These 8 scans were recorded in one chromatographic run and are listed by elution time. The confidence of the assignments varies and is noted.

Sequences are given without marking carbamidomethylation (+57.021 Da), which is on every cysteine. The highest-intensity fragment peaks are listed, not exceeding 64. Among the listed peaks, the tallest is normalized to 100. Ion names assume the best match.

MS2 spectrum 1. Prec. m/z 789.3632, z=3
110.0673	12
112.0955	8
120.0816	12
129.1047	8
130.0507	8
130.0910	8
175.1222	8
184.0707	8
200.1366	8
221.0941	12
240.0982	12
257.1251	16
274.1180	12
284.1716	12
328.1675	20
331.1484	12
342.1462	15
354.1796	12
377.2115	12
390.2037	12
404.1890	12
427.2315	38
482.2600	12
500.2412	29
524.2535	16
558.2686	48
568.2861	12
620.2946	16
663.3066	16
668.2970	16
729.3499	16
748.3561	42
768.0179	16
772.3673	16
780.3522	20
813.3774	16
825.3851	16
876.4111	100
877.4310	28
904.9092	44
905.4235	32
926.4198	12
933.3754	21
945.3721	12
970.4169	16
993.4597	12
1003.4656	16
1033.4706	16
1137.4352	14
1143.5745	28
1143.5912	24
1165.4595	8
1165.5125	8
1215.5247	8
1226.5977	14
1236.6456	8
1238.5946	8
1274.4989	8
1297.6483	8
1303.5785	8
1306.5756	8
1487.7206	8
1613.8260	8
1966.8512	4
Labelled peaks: 175.1222 is y1, 377.2115 is y3, 620.2946 is y6, 748.3561 is y7, 876.4111 is y9, 1143.5745 is y12, 904.9092 is y19²⁺, 970.4169 is y20²⁺, 328.1675 is b3, 427.2315 is b4, 558.2686 is b5, 813.3774 is b8, 1226.5977 is y13-H3PO4, 1306.5756 is y13-H2O, 1297.6483 is y14-H3PO4, 257.1251 is int GAQ
Shortlist:
  AQQVMPSAGTAT[Phospho]PGIGAQDGATTR, 98%
Formula: C93H157N30O38PS
Error: -2.4 ppm

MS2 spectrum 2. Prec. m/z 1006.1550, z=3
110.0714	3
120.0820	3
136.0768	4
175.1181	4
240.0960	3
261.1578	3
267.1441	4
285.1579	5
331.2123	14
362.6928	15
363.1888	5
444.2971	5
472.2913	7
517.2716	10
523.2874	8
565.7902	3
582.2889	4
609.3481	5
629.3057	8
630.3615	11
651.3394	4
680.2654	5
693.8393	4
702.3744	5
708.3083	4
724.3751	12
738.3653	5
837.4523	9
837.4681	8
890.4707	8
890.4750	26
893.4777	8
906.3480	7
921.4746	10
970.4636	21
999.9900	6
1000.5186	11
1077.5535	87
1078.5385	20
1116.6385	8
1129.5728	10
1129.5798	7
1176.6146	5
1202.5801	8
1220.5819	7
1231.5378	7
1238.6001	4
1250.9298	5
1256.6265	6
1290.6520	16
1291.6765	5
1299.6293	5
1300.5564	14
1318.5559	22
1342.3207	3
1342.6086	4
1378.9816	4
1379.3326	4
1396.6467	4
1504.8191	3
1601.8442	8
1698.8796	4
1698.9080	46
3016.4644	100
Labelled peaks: 651.3394 is y5, 738.3653 is y6, 1077.5535 is y9, 1176.6146 is y10, 1290.6520 is y11, 702.3744 is y12²⁺, 1504.8191 is y13, 1601.8442 is y14, 1698.9080 is y15, 893.4777 is y16²⁺, 680.2654 is b6, 906.3480 is b8, 1231.5378 is b11, 1318.5559 is b12, 708.3083 is b13²⁺, 970.4636 is b18²⁺, 285.1579 is b3-H3PO4, 582.2889 is b6-H3PO4, 1220.5819 is b12-H3PO4, 1300.5564 is b12-H2O, 921.4746 is b18-H3PO4²⁺, 3016.4644 is prec, 523.2874 is int PPTIN, 120.0820 is immonium F
Shortlist:
  S[Phospho]SKPAEPEPDISPPTINVPELSFEDLK, 70%
  SS[Phospho]KPAEPEPDISPPTINVPELSFEDLK, 25%
Too few site-determining ions to place the modification firmly.

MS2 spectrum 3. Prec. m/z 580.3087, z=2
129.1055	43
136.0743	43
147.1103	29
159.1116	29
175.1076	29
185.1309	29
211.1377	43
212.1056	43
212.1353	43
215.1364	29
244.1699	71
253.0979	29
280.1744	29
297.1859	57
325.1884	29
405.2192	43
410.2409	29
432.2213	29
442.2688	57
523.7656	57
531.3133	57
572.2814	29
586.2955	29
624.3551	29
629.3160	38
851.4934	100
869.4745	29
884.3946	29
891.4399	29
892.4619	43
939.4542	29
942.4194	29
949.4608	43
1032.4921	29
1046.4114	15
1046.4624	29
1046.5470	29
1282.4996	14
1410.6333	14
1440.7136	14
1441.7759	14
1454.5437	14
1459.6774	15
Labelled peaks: 147.1103 is y1, 244.1699 is y2, 442.2688 is y4, 892.4619 is y8, 949.4608 is y9, 1046.5470 is y10, 523.7656 is y10²⁺, 325.1884 is b4, 851.4934 is y9-H3PO4, 531.3133 is prec-H3PO4²⁺, 212.1056 is int PGG
Shortlist:
  LPGGLVT[Phospho]PTPK, 99%
Formula: C50H87N12O17P
Error: -1.8 ppm

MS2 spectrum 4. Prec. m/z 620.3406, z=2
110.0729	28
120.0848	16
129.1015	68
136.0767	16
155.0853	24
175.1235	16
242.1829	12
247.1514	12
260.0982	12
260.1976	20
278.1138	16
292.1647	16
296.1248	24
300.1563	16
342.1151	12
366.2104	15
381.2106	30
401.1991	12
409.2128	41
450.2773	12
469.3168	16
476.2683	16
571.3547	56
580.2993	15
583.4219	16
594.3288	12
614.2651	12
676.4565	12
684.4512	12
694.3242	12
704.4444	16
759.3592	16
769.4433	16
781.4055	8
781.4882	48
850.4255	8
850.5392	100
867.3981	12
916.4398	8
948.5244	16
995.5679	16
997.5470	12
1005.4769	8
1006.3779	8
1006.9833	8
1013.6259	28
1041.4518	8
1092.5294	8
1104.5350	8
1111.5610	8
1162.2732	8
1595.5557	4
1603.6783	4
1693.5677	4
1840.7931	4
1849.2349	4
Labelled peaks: 260.1976 is y2, 583.4219 is y5, 948.5244 is y8, 1111.5610 is y9, 292.1647 is b2, 867.3981 is b7, 129.1015 is y1-H2O, 850.5392 is y8-H3PO4, 571.3547 is prec-H3PO4²⁺, 136.0767 is immonium Y
Shortlist:
  KYPST[Phospho]PIILK, 70%
  KYPS[Phospho]TPIILK, 30%
Too few site-determining ions to place the modification firmly.

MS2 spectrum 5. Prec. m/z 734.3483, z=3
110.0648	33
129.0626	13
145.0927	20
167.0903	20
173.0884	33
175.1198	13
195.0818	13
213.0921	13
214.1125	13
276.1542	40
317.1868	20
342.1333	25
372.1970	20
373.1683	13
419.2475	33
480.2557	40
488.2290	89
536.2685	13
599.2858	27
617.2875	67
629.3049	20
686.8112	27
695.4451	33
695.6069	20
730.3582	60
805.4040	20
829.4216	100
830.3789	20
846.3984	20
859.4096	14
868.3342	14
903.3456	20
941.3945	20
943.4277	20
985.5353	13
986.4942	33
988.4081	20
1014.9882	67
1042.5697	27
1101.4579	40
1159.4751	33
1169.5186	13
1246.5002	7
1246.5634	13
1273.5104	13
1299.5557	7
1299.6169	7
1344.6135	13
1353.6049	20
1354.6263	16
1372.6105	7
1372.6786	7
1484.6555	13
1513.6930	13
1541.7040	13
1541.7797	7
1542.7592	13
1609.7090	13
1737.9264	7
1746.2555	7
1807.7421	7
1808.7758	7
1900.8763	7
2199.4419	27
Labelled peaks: 276.1542 is y2, 488.2290 is y4, 617.2875 is y5, 730.3582 is y6, 829.4216 is y7, 985.5353 is y9, 1014.9882 is y20²⁺, 1159.4751 is b12, 1372.6105 is b15, 686.8112 is b15²⁺, 373.1683 is y3-H2O, 1344.6135 is a15
Shortlist:
  ATGSGNERAEGEGGVVIEPDEK, 90%
Formula: C89H145N27O38
Error: -0.6 ppm

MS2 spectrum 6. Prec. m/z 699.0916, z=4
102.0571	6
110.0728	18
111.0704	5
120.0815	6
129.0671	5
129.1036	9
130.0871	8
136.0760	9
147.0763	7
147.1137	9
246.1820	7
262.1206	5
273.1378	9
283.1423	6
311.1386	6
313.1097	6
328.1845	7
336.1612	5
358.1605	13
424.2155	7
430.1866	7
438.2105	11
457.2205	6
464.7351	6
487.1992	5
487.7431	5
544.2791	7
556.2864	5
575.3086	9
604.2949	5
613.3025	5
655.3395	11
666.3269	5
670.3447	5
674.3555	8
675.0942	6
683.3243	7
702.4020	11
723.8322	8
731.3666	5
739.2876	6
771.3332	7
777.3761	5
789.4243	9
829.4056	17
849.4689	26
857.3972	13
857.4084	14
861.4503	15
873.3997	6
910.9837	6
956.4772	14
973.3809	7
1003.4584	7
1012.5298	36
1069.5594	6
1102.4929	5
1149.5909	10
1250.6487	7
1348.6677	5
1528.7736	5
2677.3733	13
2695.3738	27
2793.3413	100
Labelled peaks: 147.1137 is y1, 246.1820 is y2, 702.4020 is y6, 849.4689 is y7, 1012.5298 is y8, 1149.5909 is y9, 575.3086 is y9²⁺, 1250.6487 is y10, 674.3555 is y11²⁺, 731.3666 is y12²⁺, 861.4503 is y14²⁺, 910.9837 is y15²⁺, 739.2876 is b7, 973.3809 is b9, 487.1992 is b9²⁺, 358.1605 is b10³⁺, 723.8322 is b13²⁺, 129.1036 is y1-H2O, 130.0871 is y1-NH3, 438.2105 is b9-H3PO4²⁺, 487.7431 is b10-H3PO4²⁺, 544.2791 is b11-H3PO4²⁺, 1348.6677 is b13-H3PO4, 147.0763 is a2, 2793.3413 is prec, 262.1206 is int FN, 283.1423 is int YF-CO, 311.1386 is int YF, 110.0728 is immonium H, 120.0815 is immonium F, 136.0760 is immonium Y
Shortlist:
  SSSS[Phospho]PRGPHVIFNPTHYFVEEVVK, 55%
  S[Phospho]SSSPRGPHVIFNPTHYFVEEVVK, 15%
  SS[Phospho]SSPRGPHVIFNPTHYFVEEVVK, 15%
  SSS[Phospho]SPRGPHVIFNPTHYFVEEVVK, 10%
Too few site-determining ions to place the modification firmly.

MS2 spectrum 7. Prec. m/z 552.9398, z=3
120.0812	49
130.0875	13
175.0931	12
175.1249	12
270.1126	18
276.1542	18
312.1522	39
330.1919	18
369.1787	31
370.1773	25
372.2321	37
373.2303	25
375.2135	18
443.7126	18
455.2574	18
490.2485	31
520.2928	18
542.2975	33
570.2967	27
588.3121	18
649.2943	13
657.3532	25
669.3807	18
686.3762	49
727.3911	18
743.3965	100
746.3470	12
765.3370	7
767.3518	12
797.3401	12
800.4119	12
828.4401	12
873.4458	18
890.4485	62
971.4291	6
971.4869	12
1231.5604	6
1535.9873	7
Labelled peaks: 276.1542 is y2, 490.2485 is y4, 686.3762 is y6, 743.3965 is y7, 890.4485 is y8, 372.2321 is b3, 767.3518 is b6, 971.4291 is b8, 130.0875 is y1-NH3, 570.2967 is b5-H3PO4, 669.3807 is b6-H3PO4, 873.4458 is b8-H3PO4, 312.1522 is int PVD, 120.0812 is immonium F
Shortlist:
  RSKS[Phospho]EVFGPVDVEK, 85%
  RS[Phospho]KSEVFGPVDVEK, 15%
Too few site-determining ions to place the modification firmly.
Formula: C69H114N19O26P
Error: +3.4 ppm

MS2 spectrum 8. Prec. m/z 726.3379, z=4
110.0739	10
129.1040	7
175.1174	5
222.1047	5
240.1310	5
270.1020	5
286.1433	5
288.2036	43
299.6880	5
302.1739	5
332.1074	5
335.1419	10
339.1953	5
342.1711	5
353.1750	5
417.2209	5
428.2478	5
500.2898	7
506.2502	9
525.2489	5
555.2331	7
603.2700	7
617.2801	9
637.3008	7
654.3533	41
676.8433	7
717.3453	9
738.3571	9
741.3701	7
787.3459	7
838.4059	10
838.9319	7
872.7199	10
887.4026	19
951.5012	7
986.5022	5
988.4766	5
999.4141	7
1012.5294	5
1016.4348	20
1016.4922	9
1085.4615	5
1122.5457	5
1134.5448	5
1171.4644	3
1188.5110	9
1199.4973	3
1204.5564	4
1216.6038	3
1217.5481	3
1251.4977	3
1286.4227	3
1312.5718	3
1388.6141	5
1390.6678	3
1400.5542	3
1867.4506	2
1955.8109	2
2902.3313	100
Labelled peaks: 175.1174 is y1, 288.2036 is y2, 500.2898 is y4, 654.3533 is y6, 787.3459 is y13²⁺, 887.4026 is b8, 1016.4348 is b9, 738.3571 is y13-H3PO4²⁺, 838.4059 is y15-H3PO4²⁺, 339.1953 is b3-H2O, 342.1711 is b6-H2O²⁺, 999.4141 is b9-NH3, 110.0739 is immonium H
Shortlist:
  KVENTEEGELSLDSQEHRS[Phospho]PGPDIR, 65%
  KVENTEEGELSLDS[Phospho]QEHRSPGPDIR, 20%
Too few site-determining ions to place the modification firmly.

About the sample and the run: Sample conditions: organism: Hordeum vulgare; strain: Golden Promise; material: embryo; extract: phosphopeptide enrichment (HAMMOC, titania). Peptides were generated by digestion with trypsin. Instrument | TripleTOF 5600.